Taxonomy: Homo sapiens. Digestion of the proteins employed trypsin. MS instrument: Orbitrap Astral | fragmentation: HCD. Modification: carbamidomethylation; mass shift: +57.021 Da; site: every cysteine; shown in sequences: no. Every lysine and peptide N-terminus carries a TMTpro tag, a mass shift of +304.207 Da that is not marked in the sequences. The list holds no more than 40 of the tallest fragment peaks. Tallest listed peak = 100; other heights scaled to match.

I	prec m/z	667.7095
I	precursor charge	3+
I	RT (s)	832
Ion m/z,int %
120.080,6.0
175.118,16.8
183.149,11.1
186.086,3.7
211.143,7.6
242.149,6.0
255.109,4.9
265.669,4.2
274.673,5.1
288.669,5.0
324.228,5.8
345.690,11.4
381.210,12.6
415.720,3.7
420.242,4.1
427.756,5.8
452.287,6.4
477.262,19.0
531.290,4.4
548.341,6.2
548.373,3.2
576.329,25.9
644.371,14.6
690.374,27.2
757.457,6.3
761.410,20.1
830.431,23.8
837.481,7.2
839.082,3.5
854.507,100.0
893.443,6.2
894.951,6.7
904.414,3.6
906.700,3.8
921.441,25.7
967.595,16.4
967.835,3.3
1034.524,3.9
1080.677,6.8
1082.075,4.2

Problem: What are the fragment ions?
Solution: 175.118 -> y1 +R | 531.290 -> y4 +QID | 644.371 -> y5 +L | 757.457 -> y6 +L | 854.507 -> y7 +P | 427.756 -> y7^2 | 967.595 -> y8 +L | 1080.677 -> y9 +I | 420.242 -> b1 +D | 477.262 -> b2 +G | 576.329 -> b3 +V | 690.374 -> b4 +N | 761.410 -> b5 +A | 921.441 -> b6 +C | 1034.524 -> b7 +I | 837.481 -> y7-17 | 904.414 -> b6-17 | 548.341 -> a3 | 893.443 -> a6 | 183.149 -> internal LP-28 | 186.086 -> internal NA | 211.143 -> internal LP | 242.149 -> internal LQ | 324.228 -> internal ILP | 452.287 -> internal PLLQ

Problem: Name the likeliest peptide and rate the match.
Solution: DGVNACILPLLQIDR
Chance of being right: 99%

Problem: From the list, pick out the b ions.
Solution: b1, b2, b3, b4, b5, b6 and b7.